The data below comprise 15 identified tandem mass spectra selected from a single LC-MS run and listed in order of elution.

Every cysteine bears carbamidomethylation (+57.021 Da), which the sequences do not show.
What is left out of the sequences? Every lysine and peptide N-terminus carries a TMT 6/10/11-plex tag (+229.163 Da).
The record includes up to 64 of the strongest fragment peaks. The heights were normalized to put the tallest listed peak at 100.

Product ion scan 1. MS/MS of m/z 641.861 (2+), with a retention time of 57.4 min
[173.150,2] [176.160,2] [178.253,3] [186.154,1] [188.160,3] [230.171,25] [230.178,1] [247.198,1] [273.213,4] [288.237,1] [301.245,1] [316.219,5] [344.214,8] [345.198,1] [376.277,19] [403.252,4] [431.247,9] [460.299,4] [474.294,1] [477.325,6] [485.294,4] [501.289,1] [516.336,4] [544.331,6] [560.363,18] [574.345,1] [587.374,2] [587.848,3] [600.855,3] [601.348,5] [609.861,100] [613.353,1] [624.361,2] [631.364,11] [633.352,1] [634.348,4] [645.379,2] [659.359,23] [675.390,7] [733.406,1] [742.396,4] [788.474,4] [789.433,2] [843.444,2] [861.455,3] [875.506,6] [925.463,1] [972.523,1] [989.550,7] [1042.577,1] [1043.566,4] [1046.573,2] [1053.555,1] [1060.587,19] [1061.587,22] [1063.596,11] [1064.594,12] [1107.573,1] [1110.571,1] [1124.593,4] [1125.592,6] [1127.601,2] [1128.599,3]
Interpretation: NSLDM[+15.9949]TK
How sure: 0.99
PTMs: oxidation on M5
Fragment matches: y_1 (376.277); y_2 (477.325); y_3 (624.361); b_1 (344.214); b_2 (431.247); b_3 (544.331); b_4 (659.359); y_2-17 (460.299); y_3-64 (560.363); y_4-64 (675.390); y_5-64 (788.474); y_6-64 (875.506); b_5-64 (742.396); b_6-64 (843.444); a_1 (316.219); a_2 (403.252); a_3 (516.336); a_4 (631.364); precursor-64^2 (609.861); precursor-17^2 (633.352); whole tag (230.171)

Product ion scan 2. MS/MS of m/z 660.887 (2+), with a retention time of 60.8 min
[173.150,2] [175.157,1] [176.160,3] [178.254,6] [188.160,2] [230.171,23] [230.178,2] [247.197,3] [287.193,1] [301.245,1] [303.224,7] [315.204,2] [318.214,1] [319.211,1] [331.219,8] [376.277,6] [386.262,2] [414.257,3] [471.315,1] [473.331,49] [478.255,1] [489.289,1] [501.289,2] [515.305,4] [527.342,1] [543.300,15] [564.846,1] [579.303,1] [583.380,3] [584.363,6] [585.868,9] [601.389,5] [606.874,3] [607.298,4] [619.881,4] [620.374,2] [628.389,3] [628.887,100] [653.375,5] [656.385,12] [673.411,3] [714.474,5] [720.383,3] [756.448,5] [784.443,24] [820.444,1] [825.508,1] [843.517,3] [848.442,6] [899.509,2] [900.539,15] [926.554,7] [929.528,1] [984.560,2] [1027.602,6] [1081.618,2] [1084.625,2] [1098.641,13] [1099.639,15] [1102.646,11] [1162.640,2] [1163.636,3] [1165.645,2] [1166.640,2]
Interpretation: TM[+15.9949]EIQPK
How sure: 0.99
PTMs: oxidation on M2
Fragment matches: y_1 (376.277); y_2 (473.331); y_3 (601.389); y_4 (714.474); y_5 (843.517); b_1 (331.219); b_2 (478.255); b_3 (607.298); b_4 (720.383); b_5 (848.442); y_3-18 (583.380); y_3-17 (584.363); y_5-18 (825.508); y_6-64 (926.554); b_2-64 (414.257); b_3-64 (543.300); b_4-64 (656.385); b_5-64 (784.443); a_1 (303.224); a_3 (579.303); a_5 (820.444); precursor-64^2 (628.887); whole tag (230.171)

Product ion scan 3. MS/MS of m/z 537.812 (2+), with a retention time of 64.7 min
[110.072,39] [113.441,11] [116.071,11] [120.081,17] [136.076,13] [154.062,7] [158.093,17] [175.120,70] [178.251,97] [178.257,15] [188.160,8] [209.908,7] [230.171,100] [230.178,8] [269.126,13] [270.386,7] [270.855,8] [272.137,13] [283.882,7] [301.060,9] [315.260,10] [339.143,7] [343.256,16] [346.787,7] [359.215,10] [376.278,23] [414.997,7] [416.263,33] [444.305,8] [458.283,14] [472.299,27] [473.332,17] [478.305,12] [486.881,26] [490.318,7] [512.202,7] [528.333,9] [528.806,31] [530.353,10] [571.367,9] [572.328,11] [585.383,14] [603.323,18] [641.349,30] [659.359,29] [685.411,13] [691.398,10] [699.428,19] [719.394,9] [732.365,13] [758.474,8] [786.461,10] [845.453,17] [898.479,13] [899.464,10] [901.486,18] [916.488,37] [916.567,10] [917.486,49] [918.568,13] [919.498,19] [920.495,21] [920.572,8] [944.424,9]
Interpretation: LEISNNR
How sure: 0.90
PTMs: only the fixed ones
Fragment matches: y_1 (175.120); y_5 (603.323); y_6 (732.365); b_1 (343.256); b_2 (472.299); b_3 (585.383); b_5 (786.461); y_1-17 (158.093); y_2-17 (272.137); a_1 (315.260); a_2 (444.305); precursor-18^2 (528.806); whole tag (230.171)

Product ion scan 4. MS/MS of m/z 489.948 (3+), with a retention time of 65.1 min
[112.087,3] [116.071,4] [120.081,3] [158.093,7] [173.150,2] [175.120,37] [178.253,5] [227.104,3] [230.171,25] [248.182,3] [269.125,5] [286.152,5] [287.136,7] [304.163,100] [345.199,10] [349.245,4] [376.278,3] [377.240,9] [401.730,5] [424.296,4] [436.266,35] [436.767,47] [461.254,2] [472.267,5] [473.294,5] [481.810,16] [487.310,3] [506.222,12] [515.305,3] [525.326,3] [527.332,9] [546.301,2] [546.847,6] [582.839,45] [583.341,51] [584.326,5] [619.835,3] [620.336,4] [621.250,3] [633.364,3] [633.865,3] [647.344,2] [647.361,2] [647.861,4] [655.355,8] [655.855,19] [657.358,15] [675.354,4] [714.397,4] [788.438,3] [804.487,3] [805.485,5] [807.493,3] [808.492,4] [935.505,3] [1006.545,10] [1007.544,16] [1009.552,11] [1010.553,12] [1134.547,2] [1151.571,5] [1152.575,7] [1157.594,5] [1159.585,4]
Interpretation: FIKDSDER
How sure: 0.99
PTMs: only the fixed ones
Fragment matches: y_1 (175.120); y_2 (304.163); y_4 (506.222); y_5 (621.250); y_7^2 (546.301); b_1 (377.240); b_3^2 (424.296); b_4^2 (481.810); b_5^2 (525.326); b_6^2 (582.839); b_7^2 (647.361); y_1-17 (158.093); y_2-18 (286.152); y_2-17 (287.136); b_4-17^2 (473.294); a_1 (349.245); internal-KDSD (675.354); immonium R-17 (112.087); immonium F (120.081); whole tag (230.171); b_6^2 M+1 (583.341)

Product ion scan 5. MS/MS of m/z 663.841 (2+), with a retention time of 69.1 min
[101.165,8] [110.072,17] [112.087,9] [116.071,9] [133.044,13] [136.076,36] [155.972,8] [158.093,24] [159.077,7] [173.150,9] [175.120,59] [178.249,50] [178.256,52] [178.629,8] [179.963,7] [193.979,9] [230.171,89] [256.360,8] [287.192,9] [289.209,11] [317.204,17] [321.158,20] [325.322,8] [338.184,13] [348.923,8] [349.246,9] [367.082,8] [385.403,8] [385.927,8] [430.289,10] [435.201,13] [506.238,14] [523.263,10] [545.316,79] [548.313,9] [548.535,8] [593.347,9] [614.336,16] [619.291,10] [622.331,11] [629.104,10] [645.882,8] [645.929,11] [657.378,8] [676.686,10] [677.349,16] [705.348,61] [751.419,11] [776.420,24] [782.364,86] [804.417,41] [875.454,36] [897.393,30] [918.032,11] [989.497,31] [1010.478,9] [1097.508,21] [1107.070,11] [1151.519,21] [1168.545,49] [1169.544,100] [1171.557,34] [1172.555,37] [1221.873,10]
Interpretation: SIDCVANYR
How sure: 0.99
PTMs: only the fixed ones
Fragment matches: y_1 (175.120); y_2 (338.184); y_4 (523.263); y_5 (622.331); y_6 (782.364); y_7 (897.393); y_8 (1010.478); b_1 (317.204); b_2 (430.289); b_3 (545.316); b_4 (705.348); b_5 (804.417); b_6 (875.454); b_7 (989.497); y_1-17 (158.093); y_2-17 (321.158); y_3-17 (435.201); y_4-17 (506.238); a_1 (289.209); a_4 (677.349); a_5 (776.420); immonium R-17 (112.087); immonium C(cam) (133.044); immonium Y (136.076); whole tag (230.171)

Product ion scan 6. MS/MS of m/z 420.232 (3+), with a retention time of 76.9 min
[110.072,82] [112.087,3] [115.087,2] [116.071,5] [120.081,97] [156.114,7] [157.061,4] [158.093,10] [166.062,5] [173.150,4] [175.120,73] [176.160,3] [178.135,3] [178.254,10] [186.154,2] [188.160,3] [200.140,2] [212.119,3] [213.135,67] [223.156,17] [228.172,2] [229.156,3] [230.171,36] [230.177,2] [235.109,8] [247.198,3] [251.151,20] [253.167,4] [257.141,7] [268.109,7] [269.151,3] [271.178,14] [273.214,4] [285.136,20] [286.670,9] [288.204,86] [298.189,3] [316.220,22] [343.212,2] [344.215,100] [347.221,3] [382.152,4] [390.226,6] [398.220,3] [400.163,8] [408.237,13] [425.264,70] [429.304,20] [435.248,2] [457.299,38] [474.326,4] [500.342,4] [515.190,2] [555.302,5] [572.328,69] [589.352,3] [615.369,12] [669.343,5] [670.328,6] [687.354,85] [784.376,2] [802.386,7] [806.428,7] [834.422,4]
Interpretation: NLDDFHLR
How sure: 0.99
PTMs: only the fixed ones
Fragment matches: y_1 (175.120); y_2 (288.204); y_3 (425.264); y_3^2 (213.135); y_4^2 (286.670); y_6 (802.386); b_1 (344.215); b_2 (457.299); b_3 (572.328); b_4 (687.354); b_5 (834.422); y_1-17 (158.093); y_2-17 (271.178); y_3-17 (408.237); y_6-18 (784.376); b_3-17 (555.302); b_4-18 (669.343); b_4-17 (670.328); a_1 (316.220); a_2 (429.304); a_5 (806.428); internal-HL-28 (223.156); internal-HL (251.151); internal-FH-28 (257.141); internal-FH (285.136); internal-FHL (398.220); internal-DFH (400.163); internal-DDFH (515.190); immonium H (110.072); immonium R-17 (112.087); immonium F (120.081); whole tag (230.171)

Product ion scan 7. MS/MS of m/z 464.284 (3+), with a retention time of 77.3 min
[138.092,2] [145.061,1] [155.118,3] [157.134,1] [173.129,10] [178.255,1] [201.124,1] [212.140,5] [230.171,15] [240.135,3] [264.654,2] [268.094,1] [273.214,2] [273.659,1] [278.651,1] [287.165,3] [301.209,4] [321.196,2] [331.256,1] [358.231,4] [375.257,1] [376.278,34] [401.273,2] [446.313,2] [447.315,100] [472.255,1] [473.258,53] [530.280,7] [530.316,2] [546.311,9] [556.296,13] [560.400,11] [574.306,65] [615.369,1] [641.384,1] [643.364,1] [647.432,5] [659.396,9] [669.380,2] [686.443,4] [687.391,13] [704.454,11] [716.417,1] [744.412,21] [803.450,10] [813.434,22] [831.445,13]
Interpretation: AGDTLGSIAK
How sure: 0.99
PTMs: only the fixed ones
Fragment matches: y_1 (376.278); y_2 (447.315); y_3 (560.400); y_4 (647.432); y_5 (704.454); b_1 (301.209); b_2 (358.231); b_3 (473.258); b_4 (574.306); b_5 (687.391); b_6 (744.412); b_7 (831.445); y_5-18 (686.443); b_4-18 (556.296); b_5-18 (669.380); b_7-18 (813.434); a_1 (273.214); a_4 (546.311); a_5 (659.396); a_6 (716.417); a_7 (803.450); internal-GS (145.061); internal-SI-28 (173.129); internal-SI (201.124); whole tag (230.171)

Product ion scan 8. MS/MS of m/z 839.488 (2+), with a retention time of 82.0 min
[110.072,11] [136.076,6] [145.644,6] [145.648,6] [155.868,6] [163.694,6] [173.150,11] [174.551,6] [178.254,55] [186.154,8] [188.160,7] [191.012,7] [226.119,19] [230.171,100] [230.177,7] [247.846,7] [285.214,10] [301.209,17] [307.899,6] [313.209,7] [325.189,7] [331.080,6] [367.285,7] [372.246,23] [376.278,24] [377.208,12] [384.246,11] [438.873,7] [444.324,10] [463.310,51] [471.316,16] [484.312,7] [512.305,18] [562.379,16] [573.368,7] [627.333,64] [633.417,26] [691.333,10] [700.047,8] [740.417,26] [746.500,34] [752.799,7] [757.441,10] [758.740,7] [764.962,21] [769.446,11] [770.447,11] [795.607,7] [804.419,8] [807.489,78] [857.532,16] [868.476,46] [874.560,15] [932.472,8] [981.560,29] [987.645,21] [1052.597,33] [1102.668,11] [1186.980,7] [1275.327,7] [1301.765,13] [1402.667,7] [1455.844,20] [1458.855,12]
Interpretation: M[+15.9949]AQDLQLAVSK
How sure: 0.99
PTMs: oxidation on M1
Fragment matches: y_1 (376.278); y_2 (463.310); y_3 (562.379); y_4 (633.417); y_5 (746.500); y_6 (874.560); y_7 (987.645); y_8 (1102.668); y_10 (1301.765); b_1 (377.208); b_4 (691.333); b_5 (804.419); b_6 (932.472); y_6-17 (857.532); b_2-64 (384.246); b_3-64 (512.305); b_4-64 (627.333); b_5-64 (740.417); b_6-64 (868.476); b_7-64 (981.560); b_8-64 (1052.597); precursor-64^2 (807.489); whole tag (230.171)

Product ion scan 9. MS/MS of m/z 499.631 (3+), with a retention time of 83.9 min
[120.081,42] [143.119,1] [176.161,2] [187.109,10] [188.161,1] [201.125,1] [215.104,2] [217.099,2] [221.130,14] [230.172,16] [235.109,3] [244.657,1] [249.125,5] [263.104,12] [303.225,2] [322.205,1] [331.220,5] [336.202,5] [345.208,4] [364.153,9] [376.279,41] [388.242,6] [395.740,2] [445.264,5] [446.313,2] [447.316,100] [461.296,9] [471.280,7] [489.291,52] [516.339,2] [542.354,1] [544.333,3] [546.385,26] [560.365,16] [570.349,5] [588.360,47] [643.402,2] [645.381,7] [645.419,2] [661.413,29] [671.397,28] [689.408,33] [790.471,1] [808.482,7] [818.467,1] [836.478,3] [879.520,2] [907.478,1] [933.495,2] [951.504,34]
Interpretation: TGTVTFDVAK
How sure: 0.99
PTMs: only the fixed ones
Fragment matches: y_1 (376.279); y_2 (447.316); y_3 (546.385); y_4 (661.413); y_5 (808.482); b_1 (331.220); b_2 (388.242); b_3 (489.291); b_4 (588.360); b_5 (689.408); b_6 (836.478); b_7 (951.504); y_4-18 (643.402); y_4-18^2 (322.205); y_5-18 (790.471); y_5-18^2 (395.740); b_3-18 (471.280); b_4-18 (570.349); b_5-18 (671.397); b_6-18 (818.467); b_7-18 (933.495); a_1 (303.225); a_3 (461.296); a_4 (560.365); internal-DV-28 (187.109); internal-TV (201.125); internal-DV (215.104); internal-TF-28 (221.130); internal-FD-28 (235.109); internal-TF (249.125); internal-FD (263.104); internal-TFD (364.153); immonium F (120.081); whole tag (230.172)

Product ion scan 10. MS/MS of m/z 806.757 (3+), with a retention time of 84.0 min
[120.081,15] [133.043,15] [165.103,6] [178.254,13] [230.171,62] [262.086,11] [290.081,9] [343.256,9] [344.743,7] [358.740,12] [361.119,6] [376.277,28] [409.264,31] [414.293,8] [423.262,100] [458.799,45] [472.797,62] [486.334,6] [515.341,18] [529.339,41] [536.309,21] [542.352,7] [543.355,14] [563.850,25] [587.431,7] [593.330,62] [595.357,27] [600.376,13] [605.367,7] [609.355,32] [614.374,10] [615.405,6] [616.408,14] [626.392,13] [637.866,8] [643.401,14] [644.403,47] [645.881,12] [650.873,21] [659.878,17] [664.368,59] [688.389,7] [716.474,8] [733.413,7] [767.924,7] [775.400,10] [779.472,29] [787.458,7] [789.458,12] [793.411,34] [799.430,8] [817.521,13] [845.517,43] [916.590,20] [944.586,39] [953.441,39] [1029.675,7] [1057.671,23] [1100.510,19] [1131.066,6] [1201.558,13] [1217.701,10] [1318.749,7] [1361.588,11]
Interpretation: KEEVICTFCEAGCK
How sure: 0.99
PTMs: only the fixed ones
Fragment matches: y_1 (376.277); y_2 (536.309); y_3 (593.330); y_4 (664.368); y_5 (793.411); y_6 (953.441); y_7 (1100.510); y_8 (1201.558); y_9 (1361.588); b_1 (587.431); b_2 (716.474); b_2^2 (358.740); b_3 (845.517); b_3^2 (423.262); b_4 (944.586); b_4^2 (472.797); b_5 (1057.671); b_5^2 (529.339); b_6 (1217.701); b_6^2 (609.355); b_7 (1318.749); b_7^2 (659.878); b_8^2 (733.413); y_5-18 (775.400); b_7-18^2 (650.873); a_3 (817.521); a_4 (916.590); a_5 (1029.675); internal-CT (262.086); internal-CE (290.081); internal-CEA (361.119); immonium F (120.081); immonium C(cam) (133.043); whole tag (230.171)

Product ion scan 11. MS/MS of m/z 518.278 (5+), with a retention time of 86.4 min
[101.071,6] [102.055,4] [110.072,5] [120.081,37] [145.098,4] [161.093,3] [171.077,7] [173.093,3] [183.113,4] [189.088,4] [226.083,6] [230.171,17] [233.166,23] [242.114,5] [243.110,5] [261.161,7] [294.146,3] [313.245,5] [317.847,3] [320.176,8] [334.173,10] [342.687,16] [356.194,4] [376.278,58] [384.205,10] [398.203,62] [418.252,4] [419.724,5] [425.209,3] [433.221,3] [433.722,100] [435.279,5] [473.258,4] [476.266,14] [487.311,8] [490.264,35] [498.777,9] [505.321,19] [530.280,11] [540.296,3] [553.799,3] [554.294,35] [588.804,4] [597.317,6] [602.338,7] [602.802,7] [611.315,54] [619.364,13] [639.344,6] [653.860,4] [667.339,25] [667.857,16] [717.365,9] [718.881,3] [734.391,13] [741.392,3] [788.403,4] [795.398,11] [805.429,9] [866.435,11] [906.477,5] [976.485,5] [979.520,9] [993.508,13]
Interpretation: NEGHQAIQNIFISTADNEK
How sure: 0.99
PTMs: only the fixed ones
Fragment matches: y_1 (376.278); y_2 (505.321); y_3 (619.364); y_4 (734.391); y_5 (805.429); y_6 (906.477); y_7 (993.508); y_8^2 (553.799); b_2 (473.258); b_3 (530.280); b_4 (667.339); b_4^2 (334.173); b_5 (795.398); b_5^2 (398.203); b_6 (866.435); b_6^2 (433.722); b_7 (979.520); b_7^2 (490.264); b_8^2 (554.294); b_9^2 (611.315); b_10^2 (667.857); b_11^2 (741.392); y_2-18 (487.311); y_3-17 (602.338); y_4-17 (717.365); y_5-17 (788.403); y_7-17 (976.485); b_6-17^2 (425.209); b_9-17^2 (602.802); a_4 (639.344); internal-TA-28 (145.098); internal-ST-28 (161.093); internal-ST-18 (171.077); internal-TA (173.093); internal-ST (189.088); internal-IF-28 (233.166); internal-QN (243.110); internal-IF (261.161); internal-IQN (356.194); immonium Q (101.071); immonium E (102.055); immonium H (110.072); immonium F (120.081); whole tag (230.171)

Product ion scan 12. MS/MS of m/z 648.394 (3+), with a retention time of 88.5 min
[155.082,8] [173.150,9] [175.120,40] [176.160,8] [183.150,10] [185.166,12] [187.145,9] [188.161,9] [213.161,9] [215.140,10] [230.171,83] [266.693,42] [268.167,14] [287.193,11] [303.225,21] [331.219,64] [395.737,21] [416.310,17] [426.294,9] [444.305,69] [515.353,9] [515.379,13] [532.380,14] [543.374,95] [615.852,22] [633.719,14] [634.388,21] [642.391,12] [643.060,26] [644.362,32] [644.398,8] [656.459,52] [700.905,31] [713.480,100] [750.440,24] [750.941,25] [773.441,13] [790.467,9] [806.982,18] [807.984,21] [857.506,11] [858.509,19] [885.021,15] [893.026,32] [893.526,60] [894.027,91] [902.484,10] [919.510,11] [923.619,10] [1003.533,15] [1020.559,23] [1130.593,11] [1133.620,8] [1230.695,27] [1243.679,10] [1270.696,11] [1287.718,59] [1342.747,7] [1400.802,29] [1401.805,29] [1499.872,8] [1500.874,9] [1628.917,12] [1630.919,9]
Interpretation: TIVLGPLTEEEKR
How sure: 0.99
PTMs: only the fixed ones
Fragment matches: y_1 (175.120); y_2 (532.380); y_2^2 (266.693); y_4 (790.467); y_4^2 (395.737); y_5 (919.510); y_6 (1020.559); y_8 (1230.695); y_8^2 (615.852); y_9 (1287.718); y_9^2 (644.362); y_10 (1400.802); y_10^2 (700.905); y_11 (1499.872); y_11^2 (750.440); y_12^2 (806.982); b_1 (331.219); b_2 (444.305); b_3 (543.374); b_4 (656.459); b_5 (713.480); b_7 (923.619); y_2-17 (515.353); y_3-17 (644.398); y_4-17 (773.441); y_5-17 (902.484); y_6-17 (1003.533); y_9-17 (1270.696); b_2-18 (426.294); a_1 (303.225); a_2 (416.310); a_3 (515.379); precursor-18^3 (642.391); internal-GP (155.082); internal-IV-28 (185.166); internal-LT-28 (187.145); internal-IV (213.161); internal-LT (215.140); internal-LGP (268.167); whole tag (230.171); y_11^2 M+1 (750.941); y_10 M+1 (1401.805); y_11 M+1 (1500.874)

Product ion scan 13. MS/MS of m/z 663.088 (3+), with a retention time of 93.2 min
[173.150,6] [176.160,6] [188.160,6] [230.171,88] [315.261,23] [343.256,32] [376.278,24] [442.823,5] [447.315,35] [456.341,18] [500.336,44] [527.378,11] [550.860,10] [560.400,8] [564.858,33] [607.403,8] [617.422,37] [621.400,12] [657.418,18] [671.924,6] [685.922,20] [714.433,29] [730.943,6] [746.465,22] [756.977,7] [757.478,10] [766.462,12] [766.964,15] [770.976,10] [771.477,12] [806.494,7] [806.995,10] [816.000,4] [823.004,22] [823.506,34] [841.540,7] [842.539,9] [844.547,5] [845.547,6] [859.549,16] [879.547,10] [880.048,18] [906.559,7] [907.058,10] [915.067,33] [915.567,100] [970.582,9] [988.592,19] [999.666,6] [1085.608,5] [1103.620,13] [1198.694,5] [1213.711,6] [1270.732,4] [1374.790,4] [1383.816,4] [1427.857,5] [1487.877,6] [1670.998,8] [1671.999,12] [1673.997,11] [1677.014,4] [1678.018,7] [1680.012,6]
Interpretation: ILAKDELEGIAK
How sure: 0.99
PTMs: only the fixed ones
Fragment matches: y_1 (376.278); y_2 (447.315); y_3 (560.400); y_4 (617.422); y_5 (746.465); y_6 (859.549); y_7 (988.592); y_8 (1103.620); y_9^2 (730.943); y_10^2 (766.462); y_11^2 (823.004); b_1 (343.256); b_2 (456.341); b_3 (527.378); b_4^2 (442.823); b_5 (999.666); b_5^2 (500.336); b_6^2 (564.858); b_7^2 (621.400); b_8^2 (685.922); b_9 (1427.857); b_9^2 (714.433); b_10^2 (770.976); b_11^2 (806.494); y_6-18 (841.540); y_7-18 (970.582); y_8-18 (1085.608); a_1 (315.261); precursor-17^3 (657.418); whole tag (230.171); y_10^2 M+1 (766.964); b_10^2 M+1 (771.477); b_11^2 M+1 (806.995); y_11^2 M+1 (823.506)

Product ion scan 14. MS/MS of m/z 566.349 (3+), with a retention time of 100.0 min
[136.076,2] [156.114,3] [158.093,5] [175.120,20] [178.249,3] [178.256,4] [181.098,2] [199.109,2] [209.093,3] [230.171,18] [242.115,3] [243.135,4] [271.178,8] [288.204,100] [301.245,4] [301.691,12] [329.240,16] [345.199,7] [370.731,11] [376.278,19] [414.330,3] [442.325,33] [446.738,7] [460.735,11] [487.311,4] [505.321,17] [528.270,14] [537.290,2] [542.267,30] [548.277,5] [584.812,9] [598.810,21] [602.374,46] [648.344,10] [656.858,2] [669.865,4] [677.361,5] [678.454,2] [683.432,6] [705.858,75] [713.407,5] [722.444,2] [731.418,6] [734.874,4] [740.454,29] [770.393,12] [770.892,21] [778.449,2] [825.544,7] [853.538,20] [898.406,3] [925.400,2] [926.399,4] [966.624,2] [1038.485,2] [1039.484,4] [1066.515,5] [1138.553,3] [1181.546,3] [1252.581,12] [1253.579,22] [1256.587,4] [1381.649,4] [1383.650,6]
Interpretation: VPVIATVADPEK
How sure: 0.90
PTMs: only the fixed ones
Fragment matches: y_1 (376.278); y_2 (505.321); y_3 (602.374); y_3^2 (301.691); b_1 (329.240); y_2-18 (487.311); a_1 (301.245); whole tag (230.171)

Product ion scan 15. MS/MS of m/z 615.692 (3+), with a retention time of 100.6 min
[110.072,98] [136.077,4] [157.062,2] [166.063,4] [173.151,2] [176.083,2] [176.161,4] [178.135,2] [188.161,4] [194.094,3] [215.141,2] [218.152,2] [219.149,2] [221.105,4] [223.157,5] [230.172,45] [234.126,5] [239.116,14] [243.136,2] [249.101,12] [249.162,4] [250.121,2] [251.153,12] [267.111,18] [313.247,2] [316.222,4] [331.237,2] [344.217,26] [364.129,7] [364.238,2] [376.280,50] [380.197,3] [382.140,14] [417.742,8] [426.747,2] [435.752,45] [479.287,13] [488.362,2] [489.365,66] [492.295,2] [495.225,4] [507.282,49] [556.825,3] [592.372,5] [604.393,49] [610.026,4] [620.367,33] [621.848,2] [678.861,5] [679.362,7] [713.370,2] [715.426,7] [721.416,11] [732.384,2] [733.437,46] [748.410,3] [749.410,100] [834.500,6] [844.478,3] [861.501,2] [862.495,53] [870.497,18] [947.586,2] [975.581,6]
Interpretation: NYLELLHEDLK
How sure: 0.99
PTMs: only the fixed ones
Fragment matches: y_1 (376.280); y_2 (489.365); y_3 (604.393); y_4 (733.437); y_5 (870.497); y_5^2 (435.752); y_6^2 (492.295); b_1 (344.217); b_2 (507.282); b_3 (620.367); b_4 (749.410); b_5 (862.495); b_6 (975.581); b_7^2 (556.825); b_9^2 (678.861); y_4-18 (715.426); y_5-18^2 (426.747); b_4-17 (732.384); b_5-18 (844.478); a_1 (316.222); a_2 (479.287); a_3 (592.372); a_4 (721.416); a_5 (834.500); a_6 (947.586); internal-LE-28 (215.141); internal-LH-28 (223.157); internal-HE-28 (239.116); internal-LE (243.136); internal-HE-18 (249.101); internal-LH (251.153); internal-HE (267.111); internal-HED-18 (364.129); internal-LLH (364.238); internal-LHE (380.197); internal-HED (382.140); internal-LHED (495.225); immonium H (110.072); immonium Y (136.077); whole tag (230.172); b_9^2 M+1 (679.362)

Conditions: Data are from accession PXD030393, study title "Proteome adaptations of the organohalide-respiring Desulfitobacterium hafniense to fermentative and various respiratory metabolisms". The sample derives from Desulfitobacterium hafniense DCB-2. Experimental condition: strain: DCB-2; material: cells; extract: OFF-Gel peptide fraction; fraction: 03. The proteins underwent trypsin digestion. Peptides were fragmented with HCD and the spectra were recorded on Orbitrap Fusion Lumos.